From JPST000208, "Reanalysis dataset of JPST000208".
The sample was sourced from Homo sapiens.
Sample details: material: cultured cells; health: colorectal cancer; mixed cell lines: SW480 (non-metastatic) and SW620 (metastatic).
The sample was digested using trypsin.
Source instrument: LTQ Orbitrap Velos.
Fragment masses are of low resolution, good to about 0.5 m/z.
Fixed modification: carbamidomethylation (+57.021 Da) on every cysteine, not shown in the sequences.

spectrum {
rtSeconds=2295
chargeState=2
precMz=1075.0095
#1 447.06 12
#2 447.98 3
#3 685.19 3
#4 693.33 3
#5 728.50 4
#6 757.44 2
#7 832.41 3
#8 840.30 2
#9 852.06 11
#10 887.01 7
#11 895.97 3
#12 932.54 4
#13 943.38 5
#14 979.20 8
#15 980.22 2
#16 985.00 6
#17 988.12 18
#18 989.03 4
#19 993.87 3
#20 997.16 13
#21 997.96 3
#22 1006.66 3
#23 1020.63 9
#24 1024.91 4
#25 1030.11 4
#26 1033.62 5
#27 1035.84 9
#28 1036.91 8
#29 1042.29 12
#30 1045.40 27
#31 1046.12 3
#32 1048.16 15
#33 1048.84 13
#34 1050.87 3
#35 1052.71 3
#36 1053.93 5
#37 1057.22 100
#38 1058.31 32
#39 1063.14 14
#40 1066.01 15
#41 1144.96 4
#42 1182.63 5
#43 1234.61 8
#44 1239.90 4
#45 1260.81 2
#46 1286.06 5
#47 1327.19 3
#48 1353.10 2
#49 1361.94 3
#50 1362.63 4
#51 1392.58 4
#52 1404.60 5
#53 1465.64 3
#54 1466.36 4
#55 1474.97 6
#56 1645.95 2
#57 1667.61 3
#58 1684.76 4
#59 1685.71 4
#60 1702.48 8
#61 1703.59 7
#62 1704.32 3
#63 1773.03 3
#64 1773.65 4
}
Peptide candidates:
1) WREEQM(ox)ERLEALDANSR [0.75]
2) W(ox)REEQMERLEALDANSR [0.15]
Source protein: Clathrin light chain A (CLTA, P09496) | Organism: Homo sapiens | Precursor neutral mass: 2148.004 Da
Explained peaks, assuming the first:
447.06,y(4)
447.98,y(4) iso1
852.06,b(13)++
988.12,b(7)-NH3 or y(9)
1066.01,parent-H2O++
1702.48,b(13)
1703.59,b(13) iso1
1773.65,b(14)